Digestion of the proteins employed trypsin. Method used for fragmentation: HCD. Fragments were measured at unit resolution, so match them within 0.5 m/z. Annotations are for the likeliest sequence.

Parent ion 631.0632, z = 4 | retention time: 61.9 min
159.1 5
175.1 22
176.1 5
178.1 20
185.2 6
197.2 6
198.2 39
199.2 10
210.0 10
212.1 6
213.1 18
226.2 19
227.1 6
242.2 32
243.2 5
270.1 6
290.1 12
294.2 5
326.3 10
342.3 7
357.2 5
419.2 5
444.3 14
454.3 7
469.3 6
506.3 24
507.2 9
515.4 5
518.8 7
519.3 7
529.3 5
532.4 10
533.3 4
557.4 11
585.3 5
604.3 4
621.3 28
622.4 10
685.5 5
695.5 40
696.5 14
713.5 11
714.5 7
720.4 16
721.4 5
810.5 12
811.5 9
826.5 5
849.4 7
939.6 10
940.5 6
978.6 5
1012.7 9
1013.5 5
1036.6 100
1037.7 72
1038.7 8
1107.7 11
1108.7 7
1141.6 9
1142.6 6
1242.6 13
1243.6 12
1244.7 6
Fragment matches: y1 +R (175.1) | y2 +D (290.1) | y3 +E (419.2) | y4 +S (506.3) | y5 +D (621.3) | y6 +V (720.4) | y7 +E (849.4) | y8 +Y (1012.7) | y9 +E (1141.6) | y10 +T (1242.6) | b2 +[+57.0215]-VL (270.1) | b6 (713.5) | b6++ (357.2) | b7 +L (826.5) | y5-NH3 (604.3) | b6-H2O (695.5) | b19-H2O++ (1107.7) | a2 (242.2) | y4 13C (507.2) | y5 13C (622.4) | b6-H2O 13C (696.5) | b6 13C (714.5) | y6 13C (721.4) | y9 13C (1142.6) | y10 13C (1243.6)
Candidate peptides:
#1 [+57.0215]-VLKEDALPDLKTEYEVDSEDR (weak)
#2 VLKE[+57.0215]DALPDLKTEYEVDSEDR (very weak)
#3 VLKED[+57.0215]ALPDLKTEYEVDSEDR (very weak)
Measured neutral mass: 2520.224 Da